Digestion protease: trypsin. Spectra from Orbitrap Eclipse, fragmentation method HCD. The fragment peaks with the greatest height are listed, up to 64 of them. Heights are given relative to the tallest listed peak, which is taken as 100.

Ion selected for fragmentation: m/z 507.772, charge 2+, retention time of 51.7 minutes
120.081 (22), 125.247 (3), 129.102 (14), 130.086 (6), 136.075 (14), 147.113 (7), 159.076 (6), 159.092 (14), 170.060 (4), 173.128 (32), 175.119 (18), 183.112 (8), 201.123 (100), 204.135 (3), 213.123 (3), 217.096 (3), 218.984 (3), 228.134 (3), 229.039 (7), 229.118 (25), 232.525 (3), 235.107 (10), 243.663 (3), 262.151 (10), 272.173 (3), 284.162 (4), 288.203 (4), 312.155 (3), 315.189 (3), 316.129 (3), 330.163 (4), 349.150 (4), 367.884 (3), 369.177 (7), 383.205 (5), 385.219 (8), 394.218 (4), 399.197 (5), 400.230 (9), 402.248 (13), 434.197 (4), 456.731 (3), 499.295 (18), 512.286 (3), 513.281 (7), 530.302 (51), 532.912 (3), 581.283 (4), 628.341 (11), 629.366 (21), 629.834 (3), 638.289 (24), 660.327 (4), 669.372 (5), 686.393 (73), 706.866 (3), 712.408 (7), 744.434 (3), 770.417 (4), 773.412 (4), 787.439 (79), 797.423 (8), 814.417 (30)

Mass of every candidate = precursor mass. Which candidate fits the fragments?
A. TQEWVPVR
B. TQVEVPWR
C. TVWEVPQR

Best fit: C
b and y ions with a match: 1 for A, 1 for B and 6 for C.

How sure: secure, 98%
Explained peaks: imm. W at 159.092, a2 at 173.128, y1 at 175.119, b2-H2O at 183.112, b2 at 201.123, y3-NH3 at 383.205, y6-NH3^2 at 399.197, y3 at 400.230, y4 at 499.295, y5 at 628.341, y6 at 814.417